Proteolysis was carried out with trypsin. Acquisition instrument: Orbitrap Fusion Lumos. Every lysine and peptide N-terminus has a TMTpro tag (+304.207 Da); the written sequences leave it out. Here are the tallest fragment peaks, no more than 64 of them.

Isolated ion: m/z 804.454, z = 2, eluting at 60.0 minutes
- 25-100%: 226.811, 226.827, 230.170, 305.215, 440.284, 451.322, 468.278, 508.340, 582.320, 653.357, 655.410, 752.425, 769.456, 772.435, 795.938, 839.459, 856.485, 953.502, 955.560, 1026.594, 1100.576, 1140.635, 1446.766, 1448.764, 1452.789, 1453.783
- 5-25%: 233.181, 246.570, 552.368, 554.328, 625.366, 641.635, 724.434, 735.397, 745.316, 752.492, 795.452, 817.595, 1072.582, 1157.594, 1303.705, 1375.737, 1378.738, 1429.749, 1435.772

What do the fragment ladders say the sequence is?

The neutral mass of the precursor (m/z 804.454, 2+) is 1606.893 Da.

y series, read from the C-terminus, beginning at water plus a proton (19.018):
y1 451.322: +432.304 = K(+304.21)
y2 508.340: +57.018 = G
y3 655.410: +147.070 = F
y4 769.456: +114.046 = N
y5 856.485: +87.029 = S
y6 955.560: +99.075 = V
y7 1026.594: +71.034 = A
y8 1140.635: +114.041 = N
From the last y ion to the whole peptide (MH+): 467.27 = Y with the terminal +304.21

b series read N-terminus first; origin at a proton (1.007):
b1 468.278: +467.271 = Y with the terminal +304.21
b2 582.320: +114.042 = N
b3 653.357: +71.037 = A
b4 752.425: +99.068 = V
b5 839.459: +87.034 = S
b6 953.502: +114.043 = N
b7 1100.576: +147.074 = F
b8 1157.594: +57.018 = G
Going from the last b ion to the whole peptide (MH+ minus water): 432.30 = K(+304.21)

Match = YNAVSNFGK, mass (calc.) = 1606.896 Da.

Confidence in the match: confident
Annotation:
y(1) 451.322
y(2) 508.340
y(3) 655.410
y(4) 769.456
y(5) 856.485
y(6) 955.560
y(7) 1026.594
y(8) 1140.635
b(1) 468.278
b(2) 582.320
b(3) 653.357
b(4) 752.425
b(5) 839.459
b(6) 953.502
b(7) 1100.576
b(8) 1157.594
b(4)-17 735.397
a(1) 440.284
a(2) 554.328
a(3) 625.366
a(4) 724.434
a(7) 1072.582
parent-18^2+ 795.452
parent-17^2+ 795.938
tag ion 305.215